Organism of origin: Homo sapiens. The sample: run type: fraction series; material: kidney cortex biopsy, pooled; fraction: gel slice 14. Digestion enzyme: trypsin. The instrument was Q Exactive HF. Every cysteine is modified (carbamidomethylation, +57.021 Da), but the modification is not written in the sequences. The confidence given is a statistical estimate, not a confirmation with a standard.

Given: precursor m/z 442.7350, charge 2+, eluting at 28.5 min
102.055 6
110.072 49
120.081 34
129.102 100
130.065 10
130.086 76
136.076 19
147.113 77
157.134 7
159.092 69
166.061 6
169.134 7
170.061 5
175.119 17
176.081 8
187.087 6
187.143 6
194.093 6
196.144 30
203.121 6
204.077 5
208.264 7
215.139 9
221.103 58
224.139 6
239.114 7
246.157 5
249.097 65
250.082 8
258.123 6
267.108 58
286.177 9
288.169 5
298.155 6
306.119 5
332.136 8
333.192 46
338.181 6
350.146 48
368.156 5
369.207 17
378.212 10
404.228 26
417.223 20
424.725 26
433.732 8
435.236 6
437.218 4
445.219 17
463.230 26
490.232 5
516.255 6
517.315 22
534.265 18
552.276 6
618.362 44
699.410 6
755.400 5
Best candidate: EHTLAWK
Probability correct: 99%
Precursor mass error: +0.3 ppm
Share of listed intensity explained: 69%
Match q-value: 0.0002
Precursor neutral mass: 883.455 Da
Peak identities: 147.113 = y1; 333.192 = y2; 404.228 = y3; 517.315 = y4; 618.362 = y5; 378.212 = y6++; 267.108 = b2; 368.156 = b3; 552.276 = b5; 129.102 = y1-H2O; 130.086 = y1-NH3; 369.207 = y6-H2O++; 249.097 = b2-H2O; 350.146 = b3-H2O; 463.230 = b4-H2O; 534.265 = b5-H2O; 102.055 = a1; 239.114 = a2; 433.732 = parent-H2O++; 187.143 = TL-CO internal; 215.139 = TL internal; 258.123 = AW internal; 286.177 = TLA internal; 110.072 = imm. H; 159.092 = imm. W